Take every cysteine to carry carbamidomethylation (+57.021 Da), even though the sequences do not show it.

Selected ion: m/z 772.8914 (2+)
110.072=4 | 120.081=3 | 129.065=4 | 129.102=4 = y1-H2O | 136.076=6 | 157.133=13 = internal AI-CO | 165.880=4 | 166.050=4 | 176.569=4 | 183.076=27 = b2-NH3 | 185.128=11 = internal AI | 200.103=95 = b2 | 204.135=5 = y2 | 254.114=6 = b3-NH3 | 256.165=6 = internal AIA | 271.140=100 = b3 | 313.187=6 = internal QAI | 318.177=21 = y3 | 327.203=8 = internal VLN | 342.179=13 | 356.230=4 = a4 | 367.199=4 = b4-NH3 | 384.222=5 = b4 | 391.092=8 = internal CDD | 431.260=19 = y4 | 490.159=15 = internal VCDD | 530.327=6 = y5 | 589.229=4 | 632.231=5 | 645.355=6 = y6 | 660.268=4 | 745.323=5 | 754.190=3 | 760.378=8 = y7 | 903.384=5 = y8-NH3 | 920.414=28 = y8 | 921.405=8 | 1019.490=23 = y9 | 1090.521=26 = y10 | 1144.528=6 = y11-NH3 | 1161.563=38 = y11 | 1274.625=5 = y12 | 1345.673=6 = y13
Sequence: AQAIAAVCDDVLNGK
Confidence in the match: firm, 99%
Modified residues: only the fixed ones; Elemental formula: C64H109N19O23S; Monoisotopic mass: 1543.7664 Da; Backbone bonds with an ion: 12 of 14; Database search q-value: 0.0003; Taxon: Bacillus amyloliquefaciens; Neutral mass: 1543.768 Da

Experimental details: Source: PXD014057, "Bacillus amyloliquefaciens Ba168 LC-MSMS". Species of origin: Bacillus amyloliquefaciens. Sample conditions: strain: Ba168 (CGMCC 6462); material: culture supernatant proteins; medium: inorganic nitrogen medium (glucose, ammonium sulfate); time: 72 h; extract: ammonium sulfate precipitate, tryptic digest. Proteins were digested with trypsin. Instrument: Q Exactive.